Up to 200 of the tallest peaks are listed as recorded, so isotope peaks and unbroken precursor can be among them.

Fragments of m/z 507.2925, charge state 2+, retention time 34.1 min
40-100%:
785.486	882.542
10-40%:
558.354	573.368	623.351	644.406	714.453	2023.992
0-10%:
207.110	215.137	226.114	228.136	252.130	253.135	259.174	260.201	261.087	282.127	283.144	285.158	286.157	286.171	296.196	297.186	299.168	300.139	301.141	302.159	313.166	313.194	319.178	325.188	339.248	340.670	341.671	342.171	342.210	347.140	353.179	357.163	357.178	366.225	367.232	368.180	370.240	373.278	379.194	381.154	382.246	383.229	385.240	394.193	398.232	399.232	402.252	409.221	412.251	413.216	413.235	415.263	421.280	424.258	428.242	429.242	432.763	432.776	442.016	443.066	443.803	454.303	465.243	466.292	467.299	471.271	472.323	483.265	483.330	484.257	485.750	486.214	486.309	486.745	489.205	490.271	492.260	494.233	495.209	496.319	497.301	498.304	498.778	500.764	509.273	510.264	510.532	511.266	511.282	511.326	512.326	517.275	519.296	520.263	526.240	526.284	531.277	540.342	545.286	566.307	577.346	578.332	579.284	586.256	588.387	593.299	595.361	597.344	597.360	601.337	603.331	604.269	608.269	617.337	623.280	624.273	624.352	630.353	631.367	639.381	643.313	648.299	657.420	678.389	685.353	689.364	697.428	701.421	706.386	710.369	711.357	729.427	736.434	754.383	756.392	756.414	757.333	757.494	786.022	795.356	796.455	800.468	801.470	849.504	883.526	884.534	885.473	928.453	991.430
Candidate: MPAGVGQLIK (high)
Modifications: none; Molecular formula: C45H80N12O12S; Mass error: -3.4 ppm; Share of listed intensity explained: 40%; Backbone bonds with an ion: 7 of 9; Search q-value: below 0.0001; Source protein: Choline dehydrogenase (CCNA_02725, A0A0H3CBD0); Position in protein: 48-57; Protein's organism: Caulobacter vibrioides; Precursor neutral mass: 1012.570 Da
What each peak is: y9 882.542, y8 785.486, y7 714.453, y5 558.354, GQL internal 299.168, y6 657.420, PAGVGQ internal 510.264, PAGV internal 325.188, y4-H2O 483.330, AGV internal 228.136, b8 754.383, y2 260.201, b3-H2O 282.127, p-NH3++ 498.778, b4 357.163, b7-NH3 624.273, b3 300.139, y7-NH3 697.428, y3 373.278

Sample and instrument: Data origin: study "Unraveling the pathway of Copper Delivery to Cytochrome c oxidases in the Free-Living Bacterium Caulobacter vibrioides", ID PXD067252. The sample under study is from Caulobacter vibrioides NA1000. Recorded for this sample: strain: NA1000; material: whole cells. Proteolysis: trypsin. The measurements were made on timsTOF Pro.